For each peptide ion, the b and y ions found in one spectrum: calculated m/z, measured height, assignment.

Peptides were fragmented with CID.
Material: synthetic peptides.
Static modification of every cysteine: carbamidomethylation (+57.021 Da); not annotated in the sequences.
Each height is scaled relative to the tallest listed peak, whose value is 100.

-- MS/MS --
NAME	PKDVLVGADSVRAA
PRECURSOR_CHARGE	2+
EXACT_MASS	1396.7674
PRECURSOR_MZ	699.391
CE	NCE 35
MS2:
226.155: 7 (b2)
317.193: 4 (y3)
341.182: 8 (b3)
345.182: 1 (y7++)
355.216: 1 (b7++)
416.262: 3 (y4)
423.227: 2 (y9++)
440.250: 12 (b4)
448.248: 1 (b9++)
491.764: 1 (b10++)
503.294: 24 (y5)
529.304: 1 (y11++)
541.298: 3 (b11++)
553.334: 29 (b5)
618.321: 17 (y6)
619.349: 26 (b12++)
650.865: 14 (y13++)
652.403: 68 (b6)
654.867: 35 (b13++)
689.358: 20 (y7)
709.424: 7 (b7)
746.379: 100 (y8)
780.461: 11 (b8)
845.448: 62 (y9)
895.488: 15 (b9)
958.532: 36 (y10)
982.520: 2 (b10)
1057.600: 14 (y11)
1081.589: 6 (b11)
1172.627: 28 (y12)
1237.690: 1 (b12)
1300.722: 1 (y13)
1308.727: 1 (b13)

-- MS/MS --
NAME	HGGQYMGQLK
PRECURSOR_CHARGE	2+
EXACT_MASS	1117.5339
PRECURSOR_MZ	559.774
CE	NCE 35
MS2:
195.088: 25 (b2)
252.109: 3 (b3)
260.197: 11 (y2)
272.119: 1 (b5++)
337.639: 3 (b6++)
366.150: 6 (b7++)
370.194: 3 (y6++)
380.168: 10 (b4)
388.255: 2 (y3)
430.179: 1 (b8++)
434.223: 1 (y7++)
445.277: 18 (y4)
462.734: 1 (y8++)
486.721: 6 (b9++)
491.245: 2 (y9++)
543.231: 22 (b5)
576.317: 14 (y5)
674.271: 28 (b6)
731.293: 9 (b7)
739.381: 21 (y6)
859.352: 40 (b8)
867.439: 10 (y7)
924.461: 71 (y8)
972.436: 34 (b9)
981.482: 100 (y9)

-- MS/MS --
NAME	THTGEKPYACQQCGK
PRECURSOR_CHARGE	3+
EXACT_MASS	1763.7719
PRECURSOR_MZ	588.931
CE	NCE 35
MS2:
204.134: 1 (y2)
239.114: 40 (b2)
340.162: 6 (b3)
364.165: 4 (y3)
426.179: 2 (y7++)
457.722: 3 (b8++)
492.223: 6 (y4)
507.710: 4 (y8++)
526.226: 30 (b5)
556.237: 22 (y9++)
573.256: 3 (b10++)
620.282: 16 (y5)
620.284: 16 (y10++)
654.321: 5 (b6)
713.316: 85 (y12++)
763.840: 100 (y13++)
780.313: 18 (y6)
781.330: 9 (b13++)
809.840: 5 (b14++)
851.350: 9 (y7)
985.474: 2 (b9)
1014.413: 2 (y8)

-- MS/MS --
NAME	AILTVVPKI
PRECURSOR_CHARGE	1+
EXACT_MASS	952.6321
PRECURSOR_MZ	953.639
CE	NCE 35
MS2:
298.213: 3 (b3)
357.250: 100 (y3)
399.260: 13 (b4)
456.318: 61 (y4)
498.329: 70 (b5)
555.386: 11 (y5)
597.397: 77 (b6)
656.434: 17 (y6)
694.450: 5 (b7)
769.518: 16 (y7)
822.545: 11 (b8)
882.602: 1 (y8)

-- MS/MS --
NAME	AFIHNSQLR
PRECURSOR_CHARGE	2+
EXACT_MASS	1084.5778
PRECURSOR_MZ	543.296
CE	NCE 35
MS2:
175.119: 5 (y1)
219.113: 18 (b2)
235.132: 1 (b4++)
252.150: 4 (y4++)
288.203: 5 (y2)
309.172: 1 (y5++)
332.197: 4 (b3)
377.701: 100 (y6++)
416.262: 9 (y3)
434.243: 89 (y7++)
456.240: 1 (b8++)
469.256: 26 (b4)
503.294: 29 (y4)
507.778: 15 (y8++)
583.299: 14 (b5)
617.337: 82 (y5)
670.331: 4 (b6)
754.395: 80 (y6)
798.389: 4 (b7)
867.480: 17 (y7)
911.473: 7 (b8)
1014.548: 1 (y8)

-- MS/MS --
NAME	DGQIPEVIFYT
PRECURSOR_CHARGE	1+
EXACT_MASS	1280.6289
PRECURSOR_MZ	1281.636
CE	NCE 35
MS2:
414.198: 2 (b4)
430.197: 1 (y3)
511.251: 1 (b5)
543.281: 1 (y4)
640.294: 3 (b6)
642.350: 1 (y5)
739.362: 23 (b7)
771.392: 1 (y6)
852.446: 47 (b8)
868.445: 58 (y7)
981.529: 19 (y8)
999.515: 47 (b9)
1109.588: 1 (y9)
1162.578: 100 (b10)
1166.609: 2 (y10)

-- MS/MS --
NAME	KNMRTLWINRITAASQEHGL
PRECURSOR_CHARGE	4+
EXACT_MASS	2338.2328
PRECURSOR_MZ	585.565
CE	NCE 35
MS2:
163.595: 1 (y3++)
189.123: 2 (y2)
211.116: 1 (b5+++)
228.116: 1 (y4++)
243.145: 2 (b2)
265.647: 1 (b4++)
292.145: 1 (y5++)
316.171: 1 (b5++)
326.182: 10 (y3)
335.661: 2 (y6++)
348.532: 1 (b8+++)
371.180: 2 (y7++)
372.713: 5 (b6++)
374.186: 1 (b3)
386.546: 1 (b9+++)
394.879: 1 (y11+++)
432.893: 3 (y12+++)
438.580: 4 (b10+++)
455.225: 10 (y4)
457.222: 9 (y9++)
465.753: 4 (b7++)
470.588: 5 (y13+++)
476.275: 3 (b11+++)
513.764: 7 (y10++)
522.295: 12 (b8++)
530.287: 7 (b4)
532.615: 7 (y14+++)
533.636: 2 (b13+++)
557.315: 27 (b14+++)
570.309: 15 (y15+++)
579.316: 1 (b9++)
591.815: 4 (y11++)
603.992: 1 (y16+++)
629.012: 10 (b16+++)
631.334: 2 (b5)
648.836: 23 (y12++)
656.025: 9 (y17+++)
657.367: 5 (b10++)
670.315: 13 (y6)
672.027: 19 (b17+++)
699.706: 50 (y18+++)
705.378: 31 (y13++)
713.909: 6 (b11++)
717.713: 16 (b18+++)
736.720: 16 (b19+++)
737.720: 100 (y19+++)
741.353: 21 (y7)
744.419: 4 (b6)
764.432: 7 (b12++)
798.418: 24 (y14++)
799.951: 14 (b13++)
812.390: 35 (y8)
835.470: 5 (b14++)
854.960: 1 (y15++)
878.986: 5 (b15++)
905.484: 2 (y16++)
913.437: 4 (y9)
930.498: 2 (b7)
943.015: 5 (b16++)
983.534: 1 (y17++)
1007.536: 6 (b17++)
1026.521: 2 (y10)
1043.582: 1 (b8)
1076.066: 1 (b18++)
1104.576: 1 (b19++)
1157.625: 1 (b9)
1182.623: 1 (y11)
1296.666: 1 (y12)

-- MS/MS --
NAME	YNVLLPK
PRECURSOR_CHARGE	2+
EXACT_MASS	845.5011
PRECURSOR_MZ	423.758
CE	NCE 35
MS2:
147.113: 5 (y1)
244.166: 55 (y2)
278.114: 68 (b2)
285.205: 1 (y5++)
342.226: 1 (y6++)
357.250: 34 (y3)
377.182: 25 (b3)
470.334: 52 (y4)
490.266: 13 (b4)
569.402: 100 (y5)
603.350: 24 (b5)
683.445: 23 (y6)
700.403: 2 (b6)

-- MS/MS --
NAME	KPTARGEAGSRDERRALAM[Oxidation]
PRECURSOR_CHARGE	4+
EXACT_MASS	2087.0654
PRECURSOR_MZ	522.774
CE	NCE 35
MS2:
164.105: 1 (b3++)
166.053: 1 (y1)
185.452: 1 (b5+++)
226.155: 1 (b2)
237.090: 1 (y2)
247.473: 1 (b7+++)
277.674: 1 (b5++)
319.170: 1 (b10+++)
326.499: 1 (y8+++)
350.174: 1 (y3)
367.211: 6 (y6++)
370.706: 1 (b7++)
371.204: 1 (b11+++)
409.546: 14 (b12+++)
421.212: 1 (y4)
426.551: 1 (y11+++)
431.732: 89 (y7++)
434.735: 1 (b9++)
450.230: 13 (y12+++)
478.251: 1 (b10++)
489.245: 3 (y8++)
493.244: 1 (y13+++)
504.594: 2 (b14+++)
512.251: 2 (y14+++)
554.341: 1 (b5)
556.302: 2 (b11++)
556.628: 2 (b15+++)
567.296: 1 (y9++)
577.313: 1 (y5)
580.307: 1 (b16+++)
587.964: 1 (y16+++)
610.812: 1 (y10++)
611.362: 1 (b6)
613.815: 100 (b12++)
621.646: 10 (y17+++)
639.323: 1 (y11++)
674.841: 1 (y12++)
678.337: 2 (b13++)
733.414: 1 (y6)
739.362: 1 (y13++)
740.405: 4 (b7)
767.873: 1 (y14++)
811.442: 1 (b8)
834.438: 1 (b15++)
845.924: 1 (y15++)
862.456: 5 (y7)
868.464: 1 (b9)
881.442: 1 (y16++)
955.496: 1 (b10)
962.017: 1 (b18++)
977.483: 1 (y8)
1111.597: 1 (b11)

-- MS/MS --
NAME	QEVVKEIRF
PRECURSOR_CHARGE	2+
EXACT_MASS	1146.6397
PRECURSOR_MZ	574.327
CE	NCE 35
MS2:
166.086: 1 (y1)
258.108: 13 (b2)
322.187: 14 (y2)
346.708: 8 (y5++)
357.177: 19 (b3)
357.195: 19 (b6++)
396.242: 11 (y6++)
413.737: 1 (b7++)
435.271: 100 (y3)
445.777: 25 (y7++)
456.245: 7 (b4)
491.788: 27 (b8++)
510.298: 9 (y8++)
564.314: 19 (y4)
584.340: 2 (b5)
692.409: 70 (y5)
713.383: 18 (b6)
791.477: 44 (y6)
826.467: 2 (b7)
890.546: 37 (y7)
982.568: 1 (b8)
1019.588: 1 (y8)

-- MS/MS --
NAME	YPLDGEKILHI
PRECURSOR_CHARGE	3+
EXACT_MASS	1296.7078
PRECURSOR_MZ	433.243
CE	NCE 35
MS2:
132.102: 1 (y1)
248.168: 1 (y4++)
261.123: 3 (b2)
269.161: 1 (y2)
312.216: 1 (y5++)
374.207: 1 (b3)
382.245: 2 (y3)
402.200: 1 (b7++)
405.248: 11 (y7++)
458.742: 1 (b8++)
462.761: 3 (y8++)
489.234: 5 (b4)
495.329: 2 (y4)
515.284: 1 (b9++)
519.303: 20 (y9++)
546.256: 1 (b5)
567.830: 100 (y10++)
583.814: 11 (b10++)
623.424: 1 (y5)
675.298: 1 (b6)
752.466: 1 (y6)
803.393: 1 (b7)
809.488: 1 (y7)
916.477: 1 (b8)
924.515: 1 (y8)
1029.562: 1 (b9)
1037.599: 1 (y9)

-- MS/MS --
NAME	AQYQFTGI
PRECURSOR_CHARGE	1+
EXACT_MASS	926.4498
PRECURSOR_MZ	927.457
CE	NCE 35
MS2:
290.171: 2 (y3)
363.166: 5 (b3)
437.239: 11 (y4)
491.225: 22 (b4)
565.298: 20 (y5)
638.293: 88 (b5)
728.361: 62 (y6)
739.341: 100 (b6)
796.362: 69 (b7)
856.420: 3 (y7)

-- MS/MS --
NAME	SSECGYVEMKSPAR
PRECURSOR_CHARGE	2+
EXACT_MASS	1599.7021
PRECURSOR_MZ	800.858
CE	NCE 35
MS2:
246.156: 1 (y2)
304.114: 1 (b3)
343.209: 4 (y3)
409.713: 1 (y7++)
430.241: 15 (y4)
459.247: 1 (y8++)
464.145: 3 (b4)
521.166: 3 (b5)
558.336: 11 (y5)
569.290: 3 (y10++)
586.242: 2 (b10++)
649.305: 21 (y11++)
678.284: 11 (b12++)
684.229: 3 (b6)
689.376: 18 (y6)
713.802: 7 (b13++)
713.826: 7 (y12++)
757.342: 20 (y13++)
783.298: 100 (b7)
818.419: 14 (y7)
912.340: 2 (b8)
917.487: 14 (y8)
1043.381: 6 (b9)
1080.551: 4 (y9)
1137.572: 8 (y10)
1171.476: 1 (b10)
1258.508: 5 (b11)
1297.603: 3 (y11)
1355.561: 1 (b12)
1426.598: 2 (b13)
1426.645: 2 (y12)